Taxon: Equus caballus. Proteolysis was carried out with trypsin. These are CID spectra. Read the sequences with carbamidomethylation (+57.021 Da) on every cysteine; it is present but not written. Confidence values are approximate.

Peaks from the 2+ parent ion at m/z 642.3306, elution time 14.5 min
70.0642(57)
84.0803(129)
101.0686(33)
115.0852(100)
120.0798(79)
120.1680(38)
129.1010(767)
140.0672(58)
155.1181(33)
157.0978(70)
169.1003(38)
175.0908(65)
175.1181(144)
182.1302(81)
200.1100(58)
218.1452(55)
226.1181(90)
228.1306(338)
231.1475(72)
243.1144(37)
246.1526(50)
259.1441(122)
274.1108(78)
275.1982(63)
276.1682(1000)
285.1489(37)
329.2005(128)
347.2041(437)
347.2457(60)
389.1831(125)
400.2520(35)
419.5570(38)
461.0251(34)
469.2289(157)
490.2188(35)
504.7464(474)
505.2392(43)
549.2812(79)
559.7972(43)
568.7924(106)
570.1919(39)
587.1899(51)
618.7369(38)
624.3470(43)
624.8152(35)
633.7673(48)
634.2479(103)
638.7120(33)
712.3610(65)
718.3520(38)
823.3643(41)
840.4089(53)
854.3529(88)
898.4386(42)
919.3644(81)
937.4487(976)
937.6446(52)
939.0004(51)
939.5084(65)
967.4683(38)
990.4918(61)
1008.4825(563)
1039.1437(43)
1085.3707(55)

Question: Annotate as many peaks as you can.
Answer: {"y1 +R": 175.1181, "y2 +A": 246.1526, "y5 +TMA": 549.2812, "y7 +QY": 840.4089, "y8 +P": 937.4487, "y8^2": 469.2289, "y9 +A": 1008.4825, "y9^2": 504.7464, "y10^2 +K": 568.7924, "b2 +FK": 276.1682, "b3 +A": 347.2041, "b8": 967.4683, "y7-17": 823.3643, "y9-18": 990.4918, "y10-18^2": 559.7972, "b2-17": 259.1441, "b3-18": 329.2005, "b6-17": 718.3520, "PQ internal": 226.1181, "Imm-P": 70.0642, "Imm-K-17": 84.0803, "Imm-Q": 101.0686, "Imm-F": 120.0798}

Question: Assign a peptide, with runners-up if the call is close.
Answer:
1. FKAPQYTMAAR (prob. 99%)

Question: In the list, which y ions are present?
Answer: y1, y2, y5, y7, y8, y9 and y10.

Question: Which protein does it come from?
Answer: Ciliary microtubule associated protein 1A (CIMAP1A, F7E390), residues 195 to 205.

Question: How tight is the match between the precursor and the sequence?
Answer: Computed m/z 642.3319, giving -2.0 ppm error.